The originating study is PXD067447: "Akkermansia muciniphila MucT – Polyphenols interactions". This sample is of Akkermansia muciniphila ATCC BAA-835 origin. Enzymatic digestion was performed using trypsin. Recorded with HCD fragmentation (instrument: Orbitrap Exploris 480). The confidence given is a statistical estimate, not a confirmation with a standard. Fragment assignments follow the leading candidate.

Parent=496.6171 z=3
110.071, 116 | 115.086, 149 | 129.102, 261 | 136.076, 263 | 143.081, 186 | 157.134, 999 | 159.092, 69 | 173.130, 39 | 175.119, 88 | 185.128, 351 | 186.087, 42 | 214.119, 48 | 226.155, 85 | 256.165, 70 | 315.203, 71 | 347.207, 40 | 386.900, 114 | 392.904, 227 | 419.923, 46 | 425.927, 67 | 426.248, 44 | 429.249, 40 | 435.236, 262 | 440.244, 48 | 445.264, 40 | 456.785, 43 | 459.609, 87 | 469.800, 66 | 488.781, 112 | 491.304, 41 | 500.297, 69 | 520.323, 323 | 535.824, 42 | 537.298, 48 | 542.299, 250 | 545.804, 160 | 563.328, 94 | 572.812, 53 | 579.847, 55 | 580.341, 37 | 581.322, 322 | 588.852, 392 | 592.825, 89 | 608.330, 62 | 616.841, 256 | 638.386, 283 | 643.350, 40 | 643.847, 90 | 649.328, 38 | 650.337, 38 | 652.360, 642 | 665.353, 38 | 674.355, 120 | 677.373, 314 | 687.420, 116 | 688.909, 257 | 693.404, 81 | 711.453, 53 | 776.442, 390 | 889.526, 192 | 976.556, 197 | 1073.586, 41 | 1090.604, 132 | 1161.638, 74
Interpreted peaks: y1 +R (175.119), y3 +PY (435.236), y4 +K (563.328), y5 +N (677.373), y6 +V (776.442), y7 +L (889.526), y7^2+ (445.264), y8 +S (976.556), y8^2+ (488.781), y9 +N (1090.604), y9^2+ (545.804), y10 +A (1161.638), y10^2+ (581.322), y11^2+ +A (616.841), y12^2+ +A (652.360), b2 +AI (185.128), b3 +A (256.165), y10-17^2+ (572.812), y11-17^2+ (608.330), y12-18^2+ (643.350), y12-17^2+ (643.847), a2 (157.134), internal AA-28 (115.086), internal AA (143.081), internal AN (186.087), internal VN (214.119), internal KP (226.155), immonium Y (136.076)
What it could be: {"AIAAANSLVNKPYR": "very strong, 99%"}
Modifications: none | Calculated mass: 1486.8256 Da | Precursor mass error: +2.6 ppm | Intensity explained: 60% | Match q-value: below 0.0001